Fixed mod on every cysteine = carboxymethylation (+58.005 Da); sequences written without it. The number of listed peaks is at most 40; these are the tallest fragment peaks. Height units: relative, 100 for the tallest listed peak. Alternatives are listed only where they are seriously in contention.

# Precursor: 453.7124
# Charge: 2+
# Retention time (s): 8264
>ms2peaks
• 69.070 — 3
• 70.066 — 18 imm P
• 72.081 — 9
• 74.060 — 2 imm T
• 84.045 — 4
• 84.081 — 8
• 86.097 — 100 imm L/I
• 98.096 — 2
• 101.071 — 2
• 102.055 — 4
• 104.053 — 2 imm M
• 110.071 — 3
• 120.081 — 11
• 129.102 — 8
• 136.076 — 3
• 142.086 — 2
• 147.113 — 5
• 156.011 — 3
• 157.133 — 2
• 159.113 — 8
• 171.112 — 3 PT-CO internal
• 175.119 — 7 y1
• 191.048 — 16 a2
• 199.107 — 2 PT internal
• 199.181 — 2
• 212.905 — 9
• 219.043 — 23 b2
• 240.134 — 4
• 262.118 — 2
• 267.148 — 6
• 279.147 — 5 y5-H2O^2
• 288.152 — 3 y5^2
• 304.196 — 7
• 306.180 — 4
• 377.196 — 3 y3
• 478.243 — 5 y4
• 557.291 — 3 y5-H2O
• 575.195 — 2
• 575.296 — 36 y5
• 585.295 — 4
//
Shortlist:
- GCIPTMAR - 99%
Modified residues: only the fixed ones
Calculated mass: 905.4099 Da
Precursor error: +0.4 ppm
Intensity explained: 66%
Bonds covered: 5 of 7
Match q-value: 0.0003
Precursor neutral mass: 905.410 Da
Order not shown by the fragments: G1-C2, M6-A7

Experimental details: Species in the dataset: Callithrix jacchus and Mus musculus. Postsynaptic density purified by differential and sucrose gradient centrifugation; reduction, carboxymethylation, desalting, trypsin digestion; nano-LC C18 250 min gradient on Q Exactive HF-X, positive mode, top-10 data-dependent acquisition, label-free quantification. Proteolysis was carried out with trypsin. Recorded with HCD fragmentation (instrument: Q Exactive HF-X).